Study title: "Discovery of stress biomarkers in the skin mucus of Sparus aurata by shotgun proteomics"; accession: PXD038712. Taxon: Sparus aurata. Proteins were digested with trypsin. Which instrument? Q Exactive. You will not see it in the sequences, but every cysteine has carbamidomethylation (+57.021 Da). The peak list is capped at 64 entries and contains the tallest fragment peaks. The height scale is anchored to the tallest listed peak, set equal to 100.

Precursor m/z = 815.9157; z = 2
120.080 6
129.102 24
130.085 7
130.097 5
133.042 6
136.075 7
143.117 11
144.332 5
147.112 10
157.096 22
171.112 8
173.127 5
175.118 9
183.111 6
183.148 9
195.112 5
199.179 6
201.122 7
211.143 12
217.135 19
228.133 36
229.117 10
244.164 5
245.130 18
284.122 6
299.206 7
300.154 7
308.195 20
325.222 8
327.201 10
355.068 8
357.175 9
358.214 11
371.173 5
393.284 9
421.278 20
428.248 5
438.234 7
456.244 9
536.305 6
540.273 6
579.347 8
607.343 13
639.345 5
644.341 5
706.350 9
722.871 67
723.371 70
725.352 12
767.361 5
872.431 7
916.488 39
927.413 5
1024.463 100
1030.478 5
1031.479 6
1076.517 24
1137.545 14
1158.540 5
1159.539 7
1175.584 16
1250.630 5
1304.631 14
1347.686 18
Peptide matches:
1. GVAVEVCPISNQVMK (99%)
Elemental formula: C69H119N19O22S2; Calculated mass: 1629.8218 Da; Share of listed intensity explained: 31%; Bonds covered: 8 of 14; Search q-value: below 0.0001; Source protein: adenosine deaminase (ADA2, A0A671V3Q6)
Assignments: {"129.102": "a2", "130.085": "y1-NH3", "133.042": "Imm-C(cam)", "147.112": "y1", "157.096": "b2", "228.133": "b3", "299.206": "a4", "300.154": "AVE internal", "327.201": "b4", "371.173": "CPI internal", "428.248": "a5", "438.234": "b5-H2O", "456.244": "b5", "540.273": "PISNQ internal", "639.345": "PISNQV internal", "706.350": "y6", "916.488": "y8", "1076.517": "y9", "1175.584": "y10", "1304.631": "y11"}